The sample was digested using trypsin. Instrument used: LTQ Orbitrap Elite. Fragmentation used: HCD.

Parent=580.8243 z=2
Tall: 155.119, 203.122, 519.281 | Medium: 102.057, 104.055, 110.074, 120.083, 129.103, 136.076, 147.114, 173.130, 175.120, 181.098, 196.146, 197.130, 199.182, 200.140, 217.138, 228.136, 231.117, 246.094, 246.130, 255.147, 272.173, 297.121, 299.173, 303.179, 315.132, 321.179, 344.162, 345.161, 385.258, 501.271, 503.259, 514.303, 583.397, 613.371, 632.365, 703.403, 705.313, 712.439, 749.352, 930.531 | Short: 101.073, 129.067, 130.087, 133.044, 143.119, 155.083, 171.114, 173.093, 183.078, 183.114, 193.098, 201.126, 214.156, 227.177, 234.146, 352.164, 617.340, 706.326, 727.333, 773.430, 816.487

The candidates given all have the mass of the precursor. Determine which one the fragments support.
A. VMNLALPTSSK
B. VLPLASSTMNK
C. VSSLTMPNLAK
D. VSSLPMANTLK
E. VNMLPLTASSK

Choice A, VMNLALPTSSK. Totals of matched b and y ions: 10 for A, 1 for B, 1 for C, 1 for D and 6 for E.

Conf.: 99%
Assignments: 104.055: imm M | 129.103: y1-H2O | 130.087: y1-NH3 | 147.114: y1 | 203.122: a2 | 231.117: b2 | 234.146: y2 | 299.173: NLA internal | 321.179: y3 | 345.161: b3 | 501.271: y5-H2O | 519.281: y5 | 632.365: y6 | 703.403: y7 | 816.487: y8 | 930.531: y9
Apparently also in the isolation window: EANMVVEIPR (2+), giving 175.120: y1 | 272.173: y2 | 315.132: b3 | 385.258: y3 | 514.303: y4 | 613.371: y5 | 712.439: y6